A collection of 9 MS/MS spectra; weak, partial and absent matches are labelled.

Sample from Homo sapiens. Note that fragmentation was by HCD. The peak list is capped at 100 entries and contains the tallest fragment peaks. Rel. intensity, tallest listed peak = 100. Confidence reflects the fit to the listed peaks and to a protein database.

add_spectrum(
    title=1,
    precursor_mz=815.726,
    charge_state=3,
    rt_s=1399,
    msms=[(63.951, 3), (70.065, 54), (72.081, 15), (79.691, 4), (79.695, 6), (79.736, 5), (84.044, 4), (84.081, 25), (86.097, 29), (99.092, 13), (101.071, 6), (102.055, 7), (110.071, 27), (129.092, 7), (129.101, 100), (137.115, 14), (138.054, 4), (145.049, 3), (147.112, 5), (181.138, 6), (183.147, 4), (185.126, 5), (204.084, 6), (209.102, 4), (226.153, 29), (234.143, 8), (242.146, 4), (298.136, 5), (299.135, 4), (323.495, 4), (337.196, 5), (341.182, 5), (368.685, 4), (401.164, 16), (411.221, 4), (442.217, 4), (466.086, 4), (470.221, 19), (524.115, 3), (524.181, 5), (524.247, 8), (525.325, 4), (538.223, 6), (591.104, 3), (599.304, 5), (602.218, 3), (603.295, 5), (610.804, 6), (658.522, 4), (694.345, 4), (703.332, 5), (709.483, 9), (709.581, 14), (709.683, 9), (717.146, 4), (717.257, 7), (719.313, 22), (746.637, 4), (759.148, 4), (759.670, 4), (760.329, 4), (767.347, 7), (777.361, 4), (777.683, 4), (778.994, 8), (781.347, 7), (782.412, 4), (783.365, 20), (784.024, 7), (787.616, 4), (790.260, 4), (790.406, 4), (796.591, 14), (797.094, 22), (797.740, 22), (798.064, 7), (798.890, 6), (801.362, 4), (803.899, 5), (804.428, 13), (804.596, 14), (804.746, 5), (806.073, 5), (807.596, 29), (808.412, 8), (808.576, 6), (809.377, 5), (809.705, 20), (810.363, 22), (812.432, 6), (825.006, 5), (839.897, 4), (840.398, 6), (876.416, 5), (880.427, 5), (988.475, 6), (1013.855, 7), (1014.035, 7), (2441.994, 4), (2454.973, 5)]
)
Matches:
1. PKDEPAELKPDSEDLSSQSSASK - 0.90
Elemental formula: C101H165N27O43 | Protein: E3 ubiquitin-protein ligase BRE1A (RNF20, Q5VTR2) | Location: 529-551
Peak identities: imm. P = 70.065; imm. E-H2O = 84.044; imm. K-NH3 = 84.081; imm. L/I = 86.097; imm. Q = 101.071; imm. E = 102.055; y1-H2O = 129.101; y1 = 147.112; b2 = 226.153; y2 = 234.143; internal-EPA = 298.136; b3 = 341.182; internal-PAEL = 411.221; b4 = 470.221; b11²⁺ = 610.804; y7 = 694.345; y14²⁺ = 719.313; b7 = 767.347; y8 = 781.347; y15²⁺ = 783.365; precursor-H2O³⁺ = 809.705; y16²⁺ = 839.897; y16²⁺+i = 840.398; b16²⁺ = 876.416; b8 = 880.427; y19²⁺ = 988.475

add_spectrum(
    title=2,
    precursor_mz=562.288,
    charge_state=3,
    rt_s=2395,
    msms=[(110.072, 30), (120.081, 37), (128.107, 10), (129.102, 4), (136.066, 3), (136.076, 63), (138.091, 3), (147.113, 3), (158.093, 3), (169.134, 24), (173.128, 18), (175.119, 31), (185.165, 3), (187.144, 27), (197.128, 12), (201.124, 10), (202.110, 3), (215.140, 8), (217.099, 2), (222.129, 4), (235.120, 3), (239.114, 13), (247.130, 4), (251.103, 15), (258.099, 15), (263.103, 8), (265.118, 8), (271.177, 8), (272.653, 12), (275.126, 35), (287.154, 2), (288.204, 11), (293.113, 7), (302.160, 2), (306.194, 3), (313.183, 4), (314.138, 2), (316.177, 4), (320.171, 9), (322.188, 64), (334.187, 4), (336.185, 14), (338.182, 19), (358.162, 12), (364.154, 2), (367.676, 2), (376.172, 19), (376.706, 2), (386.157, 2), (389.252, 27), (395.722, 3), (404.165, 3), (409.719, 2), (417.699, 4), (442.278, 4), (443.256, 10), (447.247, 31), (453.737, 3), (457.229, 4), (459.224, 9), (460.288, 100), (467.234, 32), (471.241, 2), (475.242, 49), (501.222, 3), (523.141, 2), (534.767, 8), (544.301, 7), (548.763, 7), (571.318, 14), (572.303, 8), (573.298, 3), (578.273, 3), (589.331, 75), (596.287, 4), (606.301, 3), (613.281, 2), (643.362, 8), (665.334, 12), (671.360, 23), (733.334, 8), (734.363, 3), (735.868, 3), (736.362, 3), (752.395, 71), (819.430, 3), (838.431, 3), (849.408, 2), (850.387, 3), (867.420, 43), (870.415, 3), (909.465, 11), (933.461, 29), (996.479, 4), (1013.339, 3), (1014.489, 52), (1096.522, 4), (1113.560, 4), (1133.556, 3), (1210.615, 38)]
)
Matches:
1. VTHHPVFDYEATLR - 0.99
Elemental formula: C77H113N21O22 | Protein: HLA class I histocompatibility antigen, alpha chain G (HLA-G, P17693) | Location: 213-226
Peak identities: imm. H = 110.072; imm. F = 120.081; imm. Y = 136.076; y1-NH3 = 158.093; internal-PV-CO = 169.134; a2 = 173.128; y1 = 175.119; internal-TL-CO = 187.144; internal-PV = 197.128; b2 = 201.124; internal-TL = 215.140; internal-HP = 235.120; internal-TH = 239.114; internal-HH-CO = 247.130; internal-FD = 263.103; internal-YE-CO = 265.118; y2-NH3 = 271.177; internal-HH = 275.126; y2 = 288.204; internal-YE = 293.113; b3-H2O = 320.171; internal-HPV = 334.187; b6²⁺ = 336.185; b3 = 338.182; internal-THH-H2O = 358.162; internal-THH = 376.172; y3 = 389.252; b7²⁺ = 409.719; y4-H2O = 442.278; a4 = 447.247; b4-H2O = 457.229; internal-PVFD = 459.224; y4 = 460.288; b8²⁺ = 467.234; b4 = 475.242; b9²⁺ = 548.763; y5-H2O = 571.318; y5 = 589.331; b10²⁺ = 613.281; y11-H2O²⁺ = 665.334; b6 = 671.360; y6 = 752.395; y7-H2O = 849.408; y7-NH3 = 850.387; y7 = 867.420; b8 = 933.461; y8-H2O = 996.479; y8 = 1014.489; b9 = 1096.522; y9 = 1113.560; y10 = 1210.615

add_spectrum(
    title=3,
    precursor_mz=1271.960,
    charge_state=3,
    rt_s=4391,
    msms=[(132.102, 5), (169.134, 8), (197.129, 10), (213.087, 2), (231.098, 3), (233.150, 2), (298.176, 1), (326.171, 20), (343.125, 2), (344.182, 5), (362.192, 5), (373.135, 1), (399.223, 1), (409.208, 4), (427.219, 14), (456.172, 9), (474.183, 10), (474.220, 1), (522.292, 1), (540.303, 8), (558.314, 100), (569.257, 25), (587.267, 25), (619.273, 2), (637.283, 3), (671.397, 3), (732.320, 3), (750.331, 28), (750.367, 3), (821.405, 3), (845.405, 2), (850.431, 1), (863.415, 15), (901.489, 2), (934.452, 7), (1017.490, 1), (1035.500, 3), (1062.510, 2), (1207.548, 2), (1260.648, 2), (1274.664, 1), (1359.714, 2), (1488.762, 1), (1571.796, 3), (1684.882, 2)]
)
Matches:
1. [Acetyl]-ASGDTLYIATDGSEMPAEIVELHEIEVETIPVETI - 0.90
Elemental formula: C167H265N37O62S | Protein: Transcriptional repressor protein YY1 (YY1, P25490) | Location: 2-36
Peak identities: y1 = 132.102; internal-PV-CO = 169.134; internal-PV = 197.129; internal-ET-H2O = 213.087; internal-ET = 231.098; y2 = 233.150; internal-PVE = 326.171; y3-H2O = 344.182; y3 = 362.192; b4 = 373.135; internal-PVET = 427.219; b5-H2O = 456.172; b5 = 474.183; y5-H2O = 540.303; y5 = 558.314; b6-H2O = 569.257; b6 = 587.267; y6 = 671.397; b7-H2O = 732.320; b7 = 750.331; b8-H2O = 845.405; b8 = 863.415; y8 = 901.489; b9 = 934.452; b10-H2O = 1017.490; b10 = 1035.500; b12 = 1207.548; y22²⁺ = 1260.648

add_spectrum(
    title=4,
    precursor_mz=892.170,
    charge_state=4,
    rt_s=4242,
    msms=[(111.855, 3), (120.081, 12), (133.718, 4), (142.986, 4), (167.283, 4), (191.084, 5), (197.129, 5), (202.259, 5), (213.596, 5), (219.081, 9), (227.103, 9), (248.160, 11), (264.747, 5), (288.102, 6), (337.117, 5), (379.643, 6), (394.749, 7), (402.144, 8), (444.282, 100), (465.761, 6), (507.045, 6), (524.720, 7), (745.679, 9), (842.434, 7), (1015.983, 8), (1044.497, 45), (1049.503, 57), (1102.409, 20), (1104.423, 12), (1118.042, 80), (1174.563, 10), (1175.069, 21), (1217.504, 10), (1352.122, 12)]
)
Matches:
1. MSSNPEGGAGSELIFGGYDHSHFSGSLNWVPVTK via the M+1 peak - 0.60
Peak identities: imm. F = 120.081; a2 = 191.084; internal-VP = 197.129; b2 = 219.081; internal-PE = 227.103; y2 = 248.160; b3-H2O = 288.102; b4-H2O = 402.144; y4 = 444.282; y20³⁺ = 745.679; y18²⁺ = 1015.983; y19²⁺ = 1044.497; b12 = 1104.423; y20²⁺ = 1118.042; y21²⁺ = 1174.563; y21²⁺+i = 1175.069; b13 = 1217.504

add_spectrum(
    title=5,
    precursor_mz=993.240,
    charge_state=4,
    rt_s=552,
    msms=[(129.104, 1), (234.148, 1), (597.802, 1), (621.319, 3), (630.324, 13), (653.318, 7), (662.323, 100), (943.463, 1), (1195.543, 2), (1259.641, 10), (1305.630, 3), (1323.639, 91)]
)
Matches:
1. TFSKLREQLGPVTQEFWDNLEKETEGLRQEM[Oxidation]SK - 0.60
Peak identities: y2 = 234.148; y10²⁺ = 597.802; y11-H2O²⁺ = 653.318; y11²⁺ = 662.323; y11-H2O = 1305.630; y11 = 1323.639

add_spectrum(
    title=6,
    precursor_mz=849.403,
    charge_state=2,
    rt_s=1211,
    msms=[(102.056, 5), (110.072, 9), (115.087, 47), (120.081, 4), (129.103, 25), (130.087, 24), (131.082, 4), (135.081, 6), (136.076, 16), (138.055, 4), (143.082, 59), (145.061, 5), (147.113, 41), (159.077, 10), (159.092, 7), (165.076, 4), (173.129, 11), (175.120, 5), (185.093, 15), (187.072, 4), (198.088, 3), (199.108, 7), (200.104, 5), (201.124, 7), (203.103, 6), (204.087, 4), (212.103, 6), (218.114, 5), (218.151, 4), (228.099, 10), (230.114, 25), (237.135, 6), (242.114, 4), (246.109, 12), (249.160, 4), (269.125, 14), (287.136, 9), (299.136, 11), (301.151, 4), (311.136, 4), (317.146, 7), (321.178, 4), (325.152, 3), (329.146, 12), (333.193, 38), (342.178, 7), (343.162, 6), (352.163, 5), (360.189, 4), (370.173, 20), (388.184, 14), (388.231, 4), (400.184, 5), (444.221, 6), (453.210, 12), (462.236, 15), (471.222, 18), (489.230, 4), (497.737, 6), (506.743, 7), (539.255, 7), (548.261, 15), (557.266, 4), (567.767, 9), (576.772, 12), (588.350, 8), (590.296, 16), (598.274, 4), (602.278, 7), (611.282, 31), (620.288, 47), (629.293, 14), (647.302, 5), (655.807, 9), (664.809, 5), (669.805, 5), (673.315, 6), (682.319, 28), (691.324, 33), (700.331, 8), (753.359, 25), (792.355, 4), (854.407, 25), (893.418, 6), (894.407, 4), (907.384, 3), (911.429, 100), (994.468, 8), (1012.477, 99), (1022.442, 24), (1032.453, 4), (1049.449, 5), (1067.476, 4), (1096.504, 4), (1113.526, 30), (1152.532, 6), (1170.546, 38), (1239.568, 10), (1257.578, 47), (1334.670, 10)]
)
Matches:
1. [Acetyl]-QKAASGTTGTYQEWK - 0.75
2. QK[Acetyl]AASGTTGTYQEWK - 0.15
Protein: Apolipoprotein B-100 (APOB, P04114) | Location: 4131-4145
Peak identities (best match): imm. E = 102.056; y1-H2O = 129.103; y1-NH3 = 130.087; internal-AS-CO = 131.082; imm. Y = 136.076; a1 = 143.082; internal-SG = 145.061; y1 = 147.113; internal-AS = 159.077; imm. W = 159.092; internal-TT-H2O = 185.093; internal-TT = 203.103; internal-AAS-H2O = 212.103; internal-SGT-H2O = 228.099; internal-AAS = 230.114; internal-SGT = 246.109; internal-AASG = 287.136; internal-ASGT = 317.146; y2 = 333.193; y3-H2O = 444.221; y3 = 462.236; y8-H2O²⁺ = 497.737; y8²⁺ = 506.743; y9-H2O²⁺ = 548.261; y9²⁺ = 557.266; y10-H2O²⁺ = 576.772; y4 = 590.296; y11-H2O²⁺ = 620.288; y11²⁺ = 629.293; y12-H2O²⁺ = 655.807; y12²⁺ = 664.809; y13-H2O²⁺ = 691.324; y13²⁺ = 700.331; y5 = 753.359; y6 = 854.407; y7-H2O = 893.418; y7-NH3 = 894.407; y7 = 911.429; y8-H2O = 994.468; y8 = 1012.477; y9-NH3 = 1096.504; y9 = 1113.526; y10-H2O = 1152.532; y10 = 1170.546; y11-H2O = 1239.568; y11 = 1257.578

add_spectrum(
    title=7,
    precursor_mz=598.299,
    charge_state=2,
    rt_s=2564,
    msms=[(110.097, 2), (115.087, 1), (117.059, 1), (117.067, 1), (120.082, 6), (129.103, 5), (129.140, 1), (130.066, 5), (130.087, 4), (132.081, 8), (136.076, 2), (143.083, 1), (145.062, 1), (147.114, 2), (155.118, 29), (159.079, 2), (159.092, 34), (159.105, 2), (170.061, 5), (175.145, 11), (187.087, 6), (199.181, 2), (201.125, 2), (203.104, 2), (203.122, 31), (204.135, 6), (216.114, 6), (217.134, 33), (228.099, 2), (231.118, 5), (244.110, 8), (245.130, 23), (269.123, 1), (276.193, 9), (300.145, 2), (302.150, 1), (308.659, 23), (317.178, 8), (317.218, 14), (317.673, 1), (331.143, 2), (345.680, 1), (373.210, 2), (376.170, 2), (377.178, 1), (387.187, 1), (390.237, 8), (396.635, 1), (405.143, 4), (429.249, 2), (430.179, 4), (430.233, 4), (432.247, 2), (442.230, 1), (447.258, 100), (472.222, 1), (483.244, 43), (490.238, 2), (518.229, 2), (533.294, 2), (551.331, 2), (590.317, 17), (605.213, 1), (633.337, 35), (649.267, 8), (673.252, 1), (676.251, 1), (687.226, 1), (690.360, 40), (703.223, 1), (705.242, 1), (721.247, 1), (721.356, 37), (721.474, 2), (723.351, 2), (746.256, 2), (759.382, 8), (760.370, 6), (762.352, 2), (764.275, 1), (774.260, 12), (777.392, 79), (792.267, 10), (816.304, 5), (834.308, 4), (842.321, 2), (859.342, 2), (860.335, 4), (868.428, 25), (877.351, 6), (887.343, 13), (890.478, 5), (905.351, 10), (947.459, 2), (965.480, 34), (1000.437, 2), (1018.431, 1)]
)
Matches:
1. VMPFMGTDLGK - 0.99
Elemental formula: C53H86N12O15S2 | Protein: Mitogen-activated protein kinase 12 (MAPK12, P53778) | Location: 108-118
Peak identities: imm. F = 120.082; y1-H2O = 129.103; y1-NH3 = 130.087; y1 = 147.114; a2 = 203.122; y2 = 204.135; b2 = 231.118; y3 = 317.218; internal-MPF = 376.170; internal-GTDL = 387.187; internal-MGTD = 405.143; y4 = 432.247; y9²⁺ = 483.244; y5 = 533.294; y6 = 590.317; internal-PFMGTD = 649.267; y7 = 721.356; y8 = 868.428; y9 = 965.480

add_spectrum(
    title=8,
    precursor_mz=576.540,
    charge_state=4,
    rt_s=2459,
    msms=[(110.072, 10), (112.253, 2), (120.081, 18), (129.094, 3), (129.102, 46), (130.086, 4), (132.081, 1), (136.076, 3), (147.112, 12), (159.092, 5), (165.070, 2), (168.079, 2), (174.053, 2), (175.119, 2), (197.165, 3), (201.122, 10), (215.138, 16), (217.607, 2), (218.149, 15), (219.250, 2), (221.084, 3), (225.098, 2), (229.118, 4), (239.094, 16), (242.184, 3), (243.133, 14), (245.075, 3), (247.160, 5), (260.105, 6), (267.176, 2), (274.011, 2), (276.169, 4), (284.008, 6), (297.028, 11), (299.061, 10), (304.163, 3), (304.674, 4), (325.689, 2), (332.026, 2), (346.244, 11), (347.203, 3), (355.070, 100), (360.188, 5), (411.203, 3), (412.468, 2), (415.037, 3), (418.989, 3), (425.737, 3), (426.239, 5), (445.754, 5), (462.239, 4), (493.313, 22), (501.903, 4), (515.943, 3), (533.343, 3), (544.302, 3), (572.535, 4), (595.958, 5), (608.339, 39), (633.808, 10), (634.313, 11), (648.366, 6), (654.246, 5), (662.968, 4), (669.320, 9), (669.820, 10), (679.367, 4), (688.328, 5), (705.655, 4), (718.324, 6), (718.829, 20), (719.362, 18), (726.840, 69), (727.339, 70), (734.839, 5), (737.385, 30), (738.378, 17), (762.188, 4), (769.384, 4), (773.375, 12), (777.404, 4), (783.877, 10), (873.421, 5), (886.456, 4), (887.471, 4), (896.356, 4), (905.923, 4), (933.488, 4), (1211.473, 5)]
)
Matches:
1. KIEWLESHQDADIEDFKAK via the M+1 peak - 0.90
Elemental formula: C103H156N26O34 | Protein: Endoplasmic reticulum chaperone BiP (HSPA5, P11021) | Location: 601-619
Peak identities: imm. H = 110.072; imm. F = 120.081; y1-H2O = 129.102; y1-NH3 = 130.086; y1 = 147.112; imm. W = 159.092; y2-NH3 = 201.122; y2 = 218.149; b2 = 242.184; y4²⁺ = 247.160; y5²⁺ = 304.674; y3 = 346.244; y6-H2O²⁺ = 360.188; y7²⁺ = 425.737; y7²⁺+i = 426.239; y4 = 493.313; y13³⁺ = 501.903; y5 = 608.339; b10²⁺ = 633.808; b10²⁺+i = 634.313; b11²⁺ = 669.320; b11²⁺+i = 669.820; b12-NH3²⁺ = 718.324; b12-NH3²⁺+i = 718.829; b12²⁺ = 726.840; b12²⁺+i = 727.339; y6 = 737.385; y15²⁺ = 873.421; b7 = 886.456

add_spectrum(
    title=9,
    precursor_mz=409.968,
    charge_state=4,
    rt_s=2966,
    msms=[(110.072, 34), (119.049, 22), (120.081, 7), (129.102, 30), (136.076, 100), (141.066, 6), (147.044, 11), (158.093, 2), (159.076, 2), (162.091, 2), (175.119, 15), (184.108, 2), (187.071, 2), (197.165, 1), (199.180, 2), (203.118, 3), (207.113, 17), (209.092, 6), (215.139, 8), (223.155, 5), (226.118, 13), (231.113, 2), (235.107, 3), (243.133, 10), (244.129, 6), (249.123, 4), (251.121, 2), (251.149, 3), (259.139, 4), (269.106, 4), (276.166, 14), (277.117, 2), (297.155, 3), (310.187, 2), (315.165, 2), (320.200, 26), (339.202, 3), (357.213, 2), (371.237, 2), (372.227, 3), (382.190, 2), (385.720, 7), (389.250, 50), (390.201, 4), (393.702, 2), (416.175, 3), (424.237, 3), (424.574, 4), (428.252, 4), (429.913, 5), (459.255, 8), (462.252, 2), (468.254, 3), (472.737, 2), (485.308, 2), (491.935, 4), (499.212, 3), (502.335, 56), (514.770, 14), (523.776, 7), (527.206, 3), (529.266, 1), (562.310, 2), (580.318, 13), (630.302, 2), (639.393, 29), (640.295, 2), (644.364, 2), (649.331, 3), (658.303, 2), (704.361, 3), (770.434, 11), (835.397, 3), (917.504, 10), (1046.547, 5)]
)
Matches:
1. YADKLEFMHILTR - 0.99
Elemental formula: C75H117N19O20S | Protein: Caspase-3 (CASP3, P42574) | Location: 226-238
Peak identities: imm. H = 110.072; imm. F = 120.081; imm. Y = 136.076; y1-NH3 = 158.093; internal-AD-CO = 159.076; y1 = 175.119; internal-AD = 187.071; a2 = 207.113; internal-LT = 215.139; internal-HI-CO = 223.155; b2 = 235.107; internal-LE = 243.133; internal-DK = 244.129; internal-EF-CO = 249.123; internal-HI = 251.149; y2-NH3 = 259.139; internal-MH = 269.106; y2 = 276.166; internal-EF = 277.117; internal-ADK = 315.165; y5²⁺ = 320.200; internal-DKL = 357.213; y3-H2O = 371.237; y3-NH3 = 372.227; internal-MHI = 382.190; y6²⁺ = 385.720; y3 = 389.250; internal-LEF = 390.201; internal-FMH = 416.175; internal-ADKL = 428.252; y10³⁺ = 429.913; y7²⁺ = 459.255; y11³⁺ = 468.254; y4-NH3 = 485.308; y12³⁺ = 491.935; y4 = 502.335; y8-H2O²⁺ = 514.770; y8²⁺ = 523.776; y9²⁺ = 580.318; y5 = 639.393; y10²⁺ = 644.364; y6 = 770.434; y7 = 917.504; y8 = 1046.547